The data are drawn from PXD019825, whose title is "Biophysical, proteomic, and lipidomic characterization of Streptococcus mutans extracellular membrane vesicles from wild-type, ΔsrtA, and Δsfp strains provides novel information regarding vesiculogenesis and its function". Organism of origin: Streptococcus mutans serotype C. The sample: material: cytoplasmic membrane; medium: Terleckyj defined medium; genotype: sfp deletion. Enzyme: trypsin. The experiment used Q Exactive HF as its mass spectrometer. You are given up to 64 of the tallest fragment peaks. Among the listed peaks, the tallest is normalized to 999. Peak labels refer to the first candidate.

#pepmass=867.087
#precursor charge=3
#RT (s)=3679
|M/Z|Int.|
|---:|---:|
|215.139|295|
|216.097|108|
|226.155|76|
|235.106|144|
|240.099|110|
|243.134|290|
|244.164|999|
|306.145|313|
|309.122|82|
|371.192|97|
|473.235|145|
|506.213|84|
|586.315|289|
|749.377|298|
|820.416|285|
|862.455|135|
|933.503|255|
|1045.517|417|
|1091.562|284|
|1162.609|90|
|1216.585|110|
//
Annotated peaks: y2 (244.164) | y4 (473.235) | y5 (586.315) | y6 (749.377) | y7 (862.455) | y8 (933.503) | y10 (1091.562) | y11 (1162.609) | b2 (243.134) | b3 (371.192) | y2-H2O (226.155) | a2 (215.139) | int(QS) (216.097)
Possible sequences:
* LEQSQPMAHSVDNASAALYINDPK | 90%
PTMs: none | Formula: C111H175N31O39S | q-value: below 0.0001 | Stretches of unproven order: L1-E2, S4-N13, S15-A16, N21-D22, P23-K24